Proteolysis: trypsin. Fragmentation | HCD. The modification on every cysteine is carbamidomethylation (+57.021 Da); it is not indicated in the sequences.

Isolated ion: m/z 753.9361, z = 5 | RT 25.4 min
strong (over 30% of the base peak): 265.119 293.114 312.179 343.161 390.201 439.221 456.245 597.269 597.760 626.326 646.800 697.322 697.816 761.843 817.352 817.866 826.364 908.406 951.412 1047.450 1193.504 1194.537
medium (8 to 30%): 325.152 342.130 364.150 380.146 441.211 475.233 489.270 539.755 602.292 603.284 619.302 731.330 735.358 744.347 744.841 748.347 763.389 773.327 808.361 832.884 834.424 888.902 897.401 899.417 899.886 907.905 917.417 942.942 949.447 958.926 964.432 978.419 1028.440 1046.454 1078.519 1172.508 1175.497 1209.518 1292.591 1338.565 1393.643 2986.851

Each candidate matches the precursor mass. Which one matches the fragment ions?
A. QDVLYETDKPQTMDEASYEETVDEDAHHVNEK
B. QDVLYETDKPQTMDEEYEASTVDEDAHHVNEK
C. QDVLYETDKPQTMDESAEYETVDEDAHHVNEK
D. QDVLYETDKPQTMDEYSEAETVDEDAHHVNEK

A = QDVLYETDKPQTMDEASYEETVDEDAHHVNEK. A count of matched b and y ions gives 26 for A, 22 for B, 24 for C and 23 for D.

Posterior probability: 99%
Identified fragments: [(265.119, "YE-CO internal"), (293.114, "YE internal"), (325.152, "b3-H2O"), (343.161, "b3"), (380.146, "SYE internal"), (390.201, "y3"), (439.221, "b4-NH3"), (456.245, "b4"), (475.233, "y8^2+"), (489.270, "y4"), (539.755, "y9^2+"), (597.269, "y10^2+"), (602.292, "b5-NH3"), (619.302, "b5"), (626.326, "y5"), (646.800, "y11^2+"), (697.322, "y12^2+"), (731.330, "b6-NH3"), (748.347, "b6"), (761.843, "y13^2+"), (763.389, "y6"), (817.352, "y14-H2O^2+"), (817.866, "y14-NH3^2+"), (826.364, "y14^2+"), (832.884, "b14^2+"), (834.424, "y7"), (888.902, "b15-NH3^2+"), (897.401, "b15^2+"), (907.905, "y15^2+"), (908.406, "y15^2+ isotope"), (949.447, "y8"), (951.412, "y16^2+"), (964.432, "b8"), (978.419, "y17-NH3^2+"), (1047.450, "b27^3+"), (1175.497, "y10-H2O"), (1193.504, "y10"), (1292.591, "y11"), (1393.643, "y12")]